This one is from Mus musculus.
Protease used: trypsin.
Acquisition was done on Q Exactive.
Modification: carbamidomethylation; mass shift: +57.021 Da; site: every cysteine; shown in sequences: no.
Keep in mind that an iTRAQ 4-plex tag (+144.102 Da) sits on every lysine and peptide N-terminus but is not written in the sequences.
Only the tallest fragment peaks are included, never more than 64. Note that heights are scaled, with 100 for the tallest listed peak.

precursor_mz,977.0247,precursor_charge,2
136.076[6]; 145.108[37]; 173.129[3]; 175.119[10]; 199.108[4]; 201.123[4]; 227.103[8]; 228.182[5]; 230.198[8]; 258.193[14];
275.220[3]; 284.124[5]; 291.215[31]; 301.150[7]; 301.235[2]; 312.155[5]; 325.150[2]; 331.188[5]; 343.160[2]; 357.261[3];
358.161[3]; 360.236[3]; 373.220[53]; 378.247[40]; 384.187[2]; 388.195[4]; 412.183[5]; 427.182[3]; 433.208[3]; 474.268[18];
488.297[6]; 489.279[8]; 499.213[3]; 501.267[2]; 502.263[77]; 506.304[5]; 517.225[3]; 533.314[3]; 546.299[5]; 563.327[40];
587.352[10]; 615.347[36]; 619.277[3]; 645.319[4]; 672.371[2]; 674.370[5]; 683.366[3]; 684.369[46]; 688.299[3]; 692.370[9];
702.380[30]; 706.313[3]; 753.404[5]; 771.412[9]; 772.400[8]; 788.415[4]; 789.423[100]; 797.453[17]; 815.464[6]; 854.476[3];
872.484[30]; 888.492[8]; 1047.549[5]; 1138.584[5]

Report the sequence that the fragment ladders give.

Neutral mass 1952.035 Da (precursor m/z 977.0247, 2+).

y ions, from the C-terminus, starting at water plus a proton (19.018):
y1 291.215: +272.197 = K(+144.10)
y2 378.247: +87.032 = S
y3 506.304: +128.057 = Q
y4 563.327: +57.023 = G
y5 692.370: +129.043 = E
y6 789.423: +97.053 = P
y7 888.492: +99.069 = V
y9 1138.584: +250.092 = a gap that may be S + Y (this step gives no order)
Last y ion to MH+: 814.46 = an open gap

b series, N-terminal end first, starting from the mass of a proton (1.007):
b1 258.193: +257.186 = L/I with the terminal +144.10
b2 373.220: +115.027 = D
b3 502.263: +129.043 = E
b4 615.347: +113.084 = L/I
b5 702.380: +87.033 = S
b6 815.464: +113.084 = L/I

Sequence with mass gaps: LDELSL<gap 250.092>VPEGQSK. Each L may be isoleucine.

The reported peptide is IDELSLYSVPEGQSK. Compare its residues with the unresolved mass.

250.092 Da is YS, whose residues add up to 250.095.
Total: 1952.035 Da calculated, 1952.035 Da from the precursor.

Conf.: 0.99
Annotated peaks:
291.215 y1
378.247 y2
506.304 y3
563.327 y4
692.370 y5
789.423 y6
888.492 y7
1138.584 y9
258.193 b1
373.220 b2
502.263 b3
615.347 b4
702.380 b5
815.464 b6
360.236 y2-18
488.297 y3-18
489.279 y3-17
546.299 y4-17
771.412 y6-18
772.400 y6-17
684.369 b5-18
797.453 b6-18
1047.549 b8-18
230.198 a1
474.268 a3
587.352 a4
173.129 int LS-28
199.108 int PE-28
201.123 int LS
227.103 int PE
284.124 int PEG
358.161 int DEL
412.183 int PEGQ
499.213 int PEGQS
136.076 immonium Y
145.108 cleaved tag